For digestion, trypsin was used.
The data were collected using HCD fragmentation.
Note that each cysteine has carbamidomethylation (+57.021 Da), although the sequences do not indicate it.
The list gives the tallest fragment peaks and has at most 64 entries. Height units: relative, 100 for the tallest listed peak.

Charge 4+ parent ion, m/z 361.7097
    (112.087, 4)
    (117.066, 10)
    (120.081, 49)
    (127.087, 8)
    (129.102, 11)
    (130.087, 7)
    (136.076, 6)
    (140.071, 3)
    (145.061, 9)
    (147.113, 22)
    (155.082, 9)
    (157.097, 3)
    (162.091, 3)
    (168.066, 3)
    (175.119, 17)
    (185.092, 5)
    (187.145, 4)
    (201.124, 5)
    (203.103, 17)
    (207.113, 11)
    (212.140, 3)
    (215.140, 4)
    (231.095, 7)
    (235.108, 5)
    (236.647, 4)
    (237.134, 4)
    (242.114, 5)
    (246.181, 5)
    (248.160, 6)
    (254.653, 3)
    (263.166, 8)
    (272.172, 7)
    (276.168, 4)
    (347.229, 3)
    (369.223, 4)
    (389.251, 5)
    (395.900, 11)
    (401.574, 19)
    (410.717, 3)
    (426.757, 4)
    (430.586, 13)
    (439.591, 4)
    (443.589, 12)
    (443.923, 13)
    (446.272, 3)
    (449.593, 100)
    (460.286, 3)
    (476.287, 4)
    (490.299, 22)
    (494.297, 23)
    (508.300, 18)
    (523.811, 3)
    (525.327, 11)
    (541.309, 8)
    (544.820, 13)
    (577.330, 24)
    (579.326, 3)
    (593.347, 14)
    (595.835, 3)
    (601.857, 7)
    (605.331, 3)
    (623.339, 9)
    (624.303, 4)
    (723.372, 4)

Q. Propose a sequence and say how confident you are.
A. PGSPPREVVPRPR, probability 0.99

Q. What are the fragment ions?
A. 449.593 y12^3+ | 401.574 y10^3+ | 508.300 y4-NH3 | 175.119 y1 | 593.347 y10-NH3^2+ | 544.820 y9-NH3^2+ | 430.586 y11^3+ | 525.327 y4 | 117.066 int GS-CO | 145.061 int GS | 155.082 b2 | 263.166 y4^2+ | 127.087 a2 | 272.172 y2 | 601.857 y10^2+ | 242.114 b3 | 185.092 int SP | 112.087 immonium R-NH3 | 369.223 y9^3+ | 426.757 y7^2+ | 579.326 int PPREV | 254.653 y4-NH3^2+ | 410.717 b8^2+ | 157.097 int SP-CO

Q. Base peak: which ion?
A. m/z 449.593: y12^3+, the last 12 residues (GSPPREVVPRPR), charge 3+.

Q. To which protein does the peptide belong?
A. Fibronectin (FN1, P02751), residues 2031 to 2043.